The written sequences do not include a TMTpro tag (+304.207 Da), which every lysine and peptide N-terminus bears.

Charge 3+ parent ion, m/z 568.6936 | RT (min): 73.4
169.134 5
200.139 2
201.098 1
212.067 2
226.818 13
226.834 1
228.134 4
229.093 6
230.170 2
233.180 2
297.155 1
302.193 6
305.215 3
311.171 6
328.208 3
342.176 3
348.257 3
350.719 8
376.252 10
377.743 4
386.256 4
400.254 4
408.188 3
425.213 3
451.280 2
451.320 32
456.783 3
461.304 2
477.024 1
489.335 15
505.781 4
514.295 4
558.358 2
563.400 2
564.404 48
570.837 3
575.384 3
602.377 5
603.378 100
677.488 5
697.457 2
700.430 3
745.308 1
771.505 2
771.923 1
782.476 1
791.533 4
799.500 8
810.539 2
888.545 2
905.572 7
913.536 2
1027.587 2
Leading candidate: ALNPVNNIIK (firm)
Modified residues: only the fixed ones
Mass error: -0.1 ppm
Share of listed intensity explained: 75%
Bonds covered: 9 of 9
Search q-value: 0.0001
Species: Bdellovibrio bacteriovorus
Neutral mass: 1703.059 Da
Fragment annotation:
* 451.320 = y1
* 564.404 = y2
* 677.488 = y3
* 791.533 = y4
* 905.572 = y5
* 376.252 = b1
* 489.335 = b2
* 603.378 = b3
* 700.430 = b4
* 799.500 = b5
* 913.536 = b6
* 1027.587 = b7
* 888.545 = y5-NH3
* 782.476 = b5-NH3
* 348.257 = a1
* 575.384 = a3
* 771.505 = a5
* 200.139 = int LN-CO
* 201.098 = int NN-CO
* 228.134 = int LN
* 229.093 = int NN
* 311.171 = int NPV
* 342.176 = int NNI
* 425.213 = int NPVN
* 305.215 = tag ion

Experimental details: The sample comes from Bdellovibrio bacteriovorus HD100. Recorded for this sample: strain: HD100 and K-12 MG1655; material: cell pellet; genotype: wild type; medium: Ca/HEPES buffer. Proteins were subjected to digestion with trypsin. Data acquired on Orbitrap Fusion Lumos.